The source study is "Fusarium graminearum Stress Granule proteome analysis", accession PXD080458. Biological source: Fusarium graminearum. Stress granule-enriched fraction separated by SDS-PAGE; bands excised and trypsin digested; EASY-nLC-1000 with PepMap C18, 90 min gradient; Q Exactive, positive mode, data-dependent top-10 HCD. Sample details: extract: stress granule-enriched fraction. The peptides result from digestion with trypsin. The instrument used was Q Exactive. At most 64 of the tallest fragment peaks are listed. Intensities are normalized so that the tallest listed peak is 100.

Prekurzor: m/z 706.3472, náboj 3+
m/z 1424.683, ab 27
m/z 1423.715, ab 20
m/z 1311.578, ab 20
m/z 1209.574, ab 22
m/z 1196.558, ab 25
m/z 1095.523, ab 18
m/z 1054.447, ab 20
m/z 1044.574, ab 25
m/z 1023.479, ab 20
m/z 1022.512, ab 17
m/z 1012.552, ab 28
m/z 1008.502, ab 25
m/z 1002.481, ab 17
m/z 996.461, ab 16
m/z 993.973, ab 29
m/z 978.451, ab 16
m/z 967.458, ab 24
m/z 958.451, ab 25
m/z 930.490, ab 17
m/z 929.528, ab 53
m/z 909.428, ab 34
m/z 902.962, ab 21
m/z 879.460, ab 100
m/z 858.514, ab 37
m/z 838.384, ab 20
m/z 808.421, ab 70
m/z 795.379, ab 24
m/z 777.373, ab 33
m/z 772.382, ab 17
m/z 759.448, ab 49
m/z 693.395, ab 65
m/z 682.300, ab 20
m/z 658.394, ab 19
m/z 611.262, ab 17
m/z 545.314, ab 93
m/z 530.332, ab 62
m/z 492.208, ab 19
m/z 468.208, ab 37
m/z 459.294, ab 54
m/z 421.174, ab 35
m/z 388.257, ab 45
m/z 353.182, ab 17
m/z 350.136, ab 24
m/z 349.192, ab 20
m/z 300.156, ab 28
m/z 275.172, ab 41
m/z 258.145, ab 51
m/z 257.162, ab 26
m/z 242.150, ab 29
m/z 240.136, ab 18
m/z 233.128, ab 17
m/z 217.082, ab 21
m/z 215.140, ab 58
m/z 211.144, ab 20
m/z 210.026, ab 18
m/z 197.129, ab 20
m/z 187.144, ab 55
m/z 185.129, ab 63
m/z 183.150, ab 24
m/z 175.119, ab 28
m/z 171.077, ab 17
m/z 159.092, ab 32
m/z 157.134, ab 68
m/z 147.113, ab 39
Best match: IADWAHTLNSEADYAALQK
How sure: 0.99
Modified residues: none | Matched intensity: 59% | Bonds covered: 16 of 18 | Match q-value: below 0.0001 | Protein: Glyoxalase-like domain-containing protein (FUG_LOCUS323896, A0A2H3FWC9) | Measured neutral mass: 2116.020 Da | Residues whose order the peaks leave open: W4-H6
Peak annotations:
| m/z | ion |
|---|---|
| 147.113 | y(1)+ |
| 157.134 | a(2)+ |
| 159.092 | imm(W) |
| 185.129 | b(2)+ |
| 187.144 | int TL-CO |
| 197.129 | int TL-H2O |
| 215.140 | int TL |
| 217.082 | int SE |
| 242.150 | int LQ |
| 257.162 | y(2)-H2O+ |
| 258.145 | y(2)-NH3+ |
| 275.172 | y(2)+ |
| 300.156 | b(3)+ |
| 350.136 | int ADY |
| 388.257 | y(3)+ |
| 421.174 | int ADYA |
| 459.294 | y(4)+ |
| 530.332 | y(5)+ |
| 693.395 | y(6)+ |
| 772.382 | y(14)-NH3++ |
| 777.373 | b(7)-H2O+ |
| 795.379 | b(7)+ |
| 808.421 | y(7)+ |
| 879.460 | y(8)+ |
| 958.451 | y(17)-NH3++ |
| 993.973 | y(18)-NH3++ |
| 1002.481 | y(18)++ |
| 1008.502 | y(9)+ |
| 1022.512 | b(9)+ |
| 1209.574 | y(11)+ |
| 1423.715 | y(13)+ |